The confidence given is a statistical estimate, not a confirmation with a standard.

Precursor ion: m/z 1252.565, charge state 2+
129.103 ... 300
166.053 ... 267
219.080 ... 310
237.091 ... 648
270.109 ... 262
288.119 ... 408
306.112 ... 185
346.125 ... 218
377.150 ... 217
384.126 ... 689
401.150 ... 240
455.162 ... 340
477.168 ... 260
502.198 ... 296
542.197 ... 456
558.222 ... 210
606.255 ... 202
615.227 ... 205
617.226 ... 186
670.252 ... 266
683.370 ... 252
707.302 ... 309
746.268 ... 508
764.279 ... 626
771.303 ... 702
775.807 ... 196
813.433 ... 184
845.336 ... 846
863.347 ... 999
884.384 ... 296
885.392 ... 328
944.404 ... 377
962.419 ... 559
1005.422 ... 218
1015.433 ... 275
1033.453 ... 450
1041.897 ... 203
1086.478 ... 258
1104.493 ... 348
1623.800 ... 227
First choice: DATMTDEVVAATTNSILTQSAM(ox)AM(ox)
Match probability: 99%
PTMs: oxidation on M22 and oxidation on M24 | Formula: C100H170N26O42S3 | Matched intensity: 86% | Measured neutral mass: 2503.115 Da | Order not fixed by the main ion series: D1-T3, M4-E7, T12-I16
Interpreted peaks: y1 166.053 | y2-H2O 219.080 | y2 237.091 | b3-H2O 270.109 | b3 288.119 | internal SAM(ox) 306.112 | internal TDE 346.125 | internal SAM(ox)A 377.150 | y3 384.126 | b4-H2O 401.150 | y4 455.162 | internal MTDE 477.168 | b5-H2O 502.198 | y5 542.197 | y6-CH4SO 606.255 | b6-H2O 617.226 | y6 670.252 | y7-CH4SO 707.302 | b7-H2O 746.268 | b7 764.279 | y7 771.303 | b8-H2O 845.336 | b8 863.347 | y8 884.384 | y8 M+1 885.392 | b9-H2O 944.404 | b9 962.419 | b10-H2O 1015.433 | b10 1033.453 | b11-H2O 1086.478 | b11 1104.493

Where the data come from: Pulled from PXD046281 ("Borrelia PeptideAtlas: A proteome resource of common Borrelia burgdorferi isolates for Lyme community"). Source organism: Borreliella burgdorferi. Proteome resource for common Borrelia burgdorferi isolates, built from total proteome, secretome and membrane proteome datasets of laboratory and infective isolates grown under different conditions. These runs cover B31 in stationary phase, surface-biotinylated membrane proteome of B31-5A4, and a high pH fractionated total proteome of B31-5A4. Conditions of this sample: run type: fraction series; strain: B31-5A4; extract: total proteome, high pH reversed-phase fractionation; fraction: fraction 3.